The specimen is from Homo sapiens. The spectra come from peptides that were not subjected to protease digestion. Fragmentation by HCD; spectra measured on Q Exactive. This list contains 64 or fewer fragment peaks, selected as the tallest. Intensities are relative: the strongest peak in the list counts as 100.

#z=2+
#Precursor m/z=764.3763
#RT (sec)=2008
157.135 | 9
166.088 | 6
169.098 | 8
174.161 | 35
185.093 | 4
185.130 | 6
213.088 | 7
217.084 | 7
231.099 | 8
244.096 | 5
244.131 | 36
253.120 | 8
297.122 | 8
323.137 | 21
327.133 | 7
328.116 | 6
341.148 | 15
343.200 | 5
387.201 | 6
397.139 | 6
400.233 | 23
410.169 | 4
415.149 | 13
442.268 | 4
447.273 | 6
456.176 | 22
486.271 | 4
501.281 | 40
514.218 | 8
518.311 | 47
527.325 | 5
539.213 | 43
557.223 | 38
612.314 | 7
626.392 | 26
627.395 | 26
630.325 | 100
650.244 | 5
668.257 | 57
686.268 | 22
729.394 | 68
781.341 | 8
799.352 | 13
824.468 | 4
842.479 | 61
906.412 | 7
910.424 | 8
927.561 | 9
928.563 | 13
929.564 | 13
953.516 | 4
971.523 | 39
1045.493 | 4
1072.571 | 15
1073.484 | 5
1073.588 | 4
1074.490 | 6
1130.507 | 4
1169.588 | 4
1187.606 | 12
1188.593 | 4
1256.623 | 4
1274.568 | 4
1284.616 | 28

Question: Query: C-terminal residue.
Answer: Glycine (G).

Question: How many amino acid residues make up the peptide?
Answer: 14 residues long.

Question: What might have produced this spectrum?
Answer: (-17.03)-QTQDTELVETRPAG
Reliability: 99%
Competing matches: none in contention

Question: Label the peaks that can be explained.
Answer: y3 = 244.131; y4 = 400.233; y5 = 501.281; y6 = 630.325; y7 = 729.394; y8 = 842.479; y9 = 971.523; y10 = 1072.571; y11 = 1187.606; b2 = 213.088; b3 = 341.148; b4 = 456.176; b5 = 557.223; b6 = 686.268; b7 = 799.352; b11 = 1284.616; y6-H2O = 612.314; y8-H2O = 824.468; y9-H2O = 953.516; y11-H2O = 1169.588; b3-H2O = 323.137; b5-H2O = 539.213; b6-H2O = 668.257; b7-H2O = 781.341; a2 = 185.093; a11 = 1256.623; internal-PA = 169.098; internal-DT = 217.084; internal-TE = 231.099; internal-QD = 244.096; internal-ETR = 387.201; internal-VETR = 486.271

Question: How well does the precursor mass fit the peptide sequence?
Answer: The calculated m/z equals 764.3679; accordingly, the error equals +11.0 ppm.

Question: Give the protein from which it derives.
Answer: HLA class I histocompatibility antigen, A alpha chain (HLA-A, P04439), residues 248 to 261 (not unique: other genes encoding it, 4).